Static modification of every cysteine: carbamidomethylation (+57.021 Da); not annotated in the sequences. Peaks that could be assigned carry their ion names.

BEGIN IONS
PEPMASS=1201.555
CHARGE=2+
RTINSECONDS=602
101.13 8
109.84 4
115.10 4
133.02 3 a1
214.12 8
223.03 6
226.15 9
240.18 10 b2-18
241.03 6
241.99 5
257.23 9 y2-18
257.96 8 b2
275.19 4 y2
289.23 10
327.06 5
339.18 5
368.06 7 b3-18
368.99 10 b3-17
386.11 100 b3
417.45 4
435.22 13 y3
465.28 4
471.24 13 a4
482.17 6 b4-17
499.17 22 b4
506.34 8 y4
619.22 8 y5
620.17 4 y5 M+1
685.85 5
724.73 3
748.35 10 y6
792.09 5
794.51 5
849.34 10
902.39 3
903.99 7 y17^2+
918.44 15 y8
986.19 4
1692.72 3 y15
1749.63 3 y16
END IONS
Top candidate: CPQLPGGGAQMYSHGIELACQK - firm
Modifications: only the fixed ones; Monoisotopic mass: 2401.0977 Da; Bond coverage: 12 of 21; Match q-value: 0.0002; Observed mass: 2401.095 Da

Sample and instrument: Protein cleavage by trypsin. What were the spectra measured on? Orbitrap Fusion Lumos. Low-resolution MS/MS; allow 0.5 m/z on fragment masses.